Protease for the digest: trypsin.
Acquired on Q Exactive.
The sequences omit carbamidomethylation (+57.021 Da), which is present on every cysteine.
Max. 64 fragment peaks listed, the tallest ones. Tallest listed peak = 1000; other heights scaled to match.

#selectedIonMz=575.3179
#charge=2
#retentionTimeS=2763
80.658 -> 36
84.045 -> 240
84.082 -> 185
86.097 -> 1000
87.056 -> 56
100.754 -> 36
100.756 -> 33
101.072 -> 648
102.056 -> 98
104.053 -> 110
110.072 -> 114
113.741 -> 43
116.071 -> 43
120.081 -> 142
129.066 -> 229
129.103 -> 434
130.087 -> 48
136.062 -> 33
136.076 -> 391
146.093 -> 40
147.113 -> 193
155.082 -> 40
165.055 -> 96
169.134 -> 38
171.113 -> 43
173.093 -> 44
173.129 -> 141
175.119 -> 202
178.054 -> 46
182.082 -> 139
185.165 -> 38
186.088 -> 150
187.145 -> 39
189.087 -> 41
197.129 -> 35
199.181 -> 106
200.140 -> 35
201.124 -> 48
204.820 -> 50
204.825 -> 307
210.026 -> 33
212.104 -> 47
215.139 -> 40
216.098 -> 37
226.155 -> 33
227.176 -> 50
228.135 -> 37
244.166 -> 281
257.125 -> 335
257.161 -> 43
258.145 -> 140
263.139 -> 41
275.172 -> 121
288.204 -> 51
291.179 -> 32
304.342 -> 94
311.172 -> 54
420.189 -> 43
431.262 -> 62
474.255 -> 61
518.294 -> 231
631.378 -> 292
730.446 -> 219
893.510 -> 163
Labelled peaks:
imm(Q-NH3)	84.045
imm(K-NH3)	84.082
imm(L/I)	86.097
a2	101.072
b2	129.066
y1-H2O	129.103
y1-NH3	130.087
imm(Y)	136.076
y1	147.113
int(LS-CO)	173.129
int(GQ)	186.088
int(VQ-CO)	200.140
int(LS)	201.124
int(VQ)	228.135
b3	257.125
y2-H2O	257.161
y2-NH3	258.145
int(YV)	263.139
y2	275.172
b4	420.189
y4	431.262
y5	518.294
y6	631.378
y7	730.446
y8	893.510
ID: AGQYVLSGVQK
Reliability: 99%
PTMs: none
Molecular formula: C51H84N14O16
Calculated mass: 1148.6190 Da
Error: +2.0 ppm
Explained intensity: 66%
Measured neutral mass: 1148.621 Da